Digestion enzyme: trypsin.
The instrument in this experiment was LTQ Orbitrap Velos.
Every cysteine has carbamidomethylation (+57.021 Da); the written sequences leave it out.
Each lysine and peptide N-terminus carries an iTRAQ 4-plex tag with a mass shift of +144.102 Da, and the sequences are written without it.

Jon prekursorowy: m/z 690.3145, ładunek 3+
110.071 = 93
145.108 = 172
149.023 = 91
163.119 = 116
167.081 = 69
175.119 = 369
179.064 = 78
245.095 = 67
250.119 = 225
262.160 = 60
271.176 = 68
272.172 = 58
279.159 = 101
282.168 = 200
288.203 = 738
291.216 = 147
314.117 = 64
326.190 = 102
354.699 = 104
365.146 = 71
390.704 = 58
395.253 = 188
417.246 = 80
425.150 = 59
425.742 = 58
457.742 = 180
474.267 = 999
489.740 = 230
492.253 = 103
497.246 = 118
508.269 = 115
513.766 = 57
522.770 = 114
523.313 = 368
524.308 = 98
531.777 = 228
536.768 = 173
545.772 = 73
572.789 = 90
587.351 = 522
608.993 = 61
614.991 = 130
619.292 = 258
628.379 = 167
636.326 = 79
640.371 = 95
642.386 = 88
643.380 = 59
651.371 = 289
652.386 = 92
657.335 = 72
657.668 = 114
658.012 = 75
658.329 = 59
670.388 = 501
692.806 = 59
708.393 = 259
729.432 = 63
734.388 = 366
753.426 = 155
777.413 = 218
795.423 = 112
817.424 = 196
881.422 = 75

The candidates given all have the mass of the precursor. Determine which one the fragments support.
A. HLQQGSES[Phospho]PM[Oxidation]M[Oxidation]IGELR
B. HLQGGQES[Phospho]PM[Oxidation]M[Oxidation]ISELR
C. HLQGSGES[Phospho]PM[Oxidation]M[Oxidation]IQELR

Pick A, HLQQGSES[Phospho]PM[Oxidation]M[Oxidation]IGELR.

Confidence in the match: 95%
Marked peaks: imm H 110.071 | cleaved tag 145.108 | y1 175.119 | PM[Oxidation] internal 245.095 | b3(2+) 262.160 | y2-NH3 271.176 | b1 282.168 | y2 288.203 | b4(2+) 326.190 | b5(2+) 354.699 | b2 395.253 | y3 417.246 | y8-CH4SO(2+) 457.742 | y4 474.267 | y8(2+) 489.740 | b8-H3PO4(2+) 497.246 | b3 523.313 | b3 isotope 524.308 | b9-H3PO4(2+) 545.772 | y5 587.351 | b10-H3PO4(2+) 619.292 | b4 651.371 | y6-CH4SO 670.388 | b11-H3PO4(2+) 692.806 | b5 708.393 | y6 734.388 | b6-H2O 777.413 | b6 795.423 | y7-CH4SO 817.424 | y7 881.422